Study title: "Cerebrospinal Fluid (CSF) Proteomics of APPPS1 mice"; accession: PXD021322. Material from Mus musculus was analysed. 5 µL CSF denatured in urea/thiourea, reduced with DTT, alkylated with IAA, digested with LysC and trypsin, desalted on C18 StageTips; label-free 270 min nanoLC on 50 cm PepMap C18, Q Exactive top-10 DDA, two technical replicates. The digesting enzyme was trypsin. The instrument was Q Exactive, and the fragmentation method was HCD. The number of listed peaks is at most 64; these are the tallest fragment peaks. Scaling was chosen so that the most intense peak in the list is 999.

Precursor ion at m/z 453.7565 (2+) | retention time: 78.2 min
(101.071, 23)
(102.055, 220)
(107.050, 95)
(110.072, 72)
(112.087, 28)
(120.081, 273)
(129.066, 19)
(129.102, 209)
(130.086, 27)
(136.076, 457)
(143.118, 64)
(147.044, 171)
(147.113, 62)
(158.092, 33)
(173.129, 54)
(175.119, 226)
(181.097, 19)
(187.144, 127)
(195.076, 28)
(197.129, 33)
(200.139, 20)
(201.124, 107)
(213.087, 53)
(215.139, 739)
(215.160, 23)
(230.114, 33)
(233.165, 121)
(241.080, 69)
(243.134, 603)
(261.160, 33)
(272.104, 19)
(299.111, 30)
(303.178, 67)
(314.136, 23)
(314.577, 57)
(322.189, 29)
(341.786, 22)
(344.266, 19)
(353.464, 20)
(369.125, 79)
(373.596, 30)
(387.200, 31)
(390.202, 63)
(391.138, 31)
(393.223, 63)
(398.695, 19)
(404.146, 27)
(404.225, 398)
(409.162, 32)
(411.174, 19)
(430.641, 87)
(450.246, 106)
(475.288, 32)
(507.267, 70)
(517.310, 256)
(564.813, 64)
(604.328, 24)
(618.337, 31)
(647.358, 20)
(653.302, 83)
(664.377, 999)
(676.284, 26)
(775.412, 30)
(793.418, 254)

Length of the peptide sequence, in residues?
A total of 7 residues.

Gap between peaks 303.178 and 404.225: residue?
Taking the difference yields 101.047, in agreement with threonine (T), residue mass 101.048.

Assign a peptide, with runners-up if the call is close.
LEFITQR (confidence 99%)

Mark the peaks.
y5 664.377, a2 215.139, b2 243.134, y3 404.225, Imm-F 120.081, y4 517.310, y6 793.418, y1 175.119, Imm-E 102.055, internal FI-CO 233.165, y2 303.178, b3 390.202, internal TQ 230.114, internal FI 261.160, y1-NH3 158.092, y3-NH3 387.200, y6-H2O 775.412, Imm-R-NH3 112.087, b5 604.328, Imm-Q 101.071

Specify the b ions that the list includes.
b2, b3 and b5.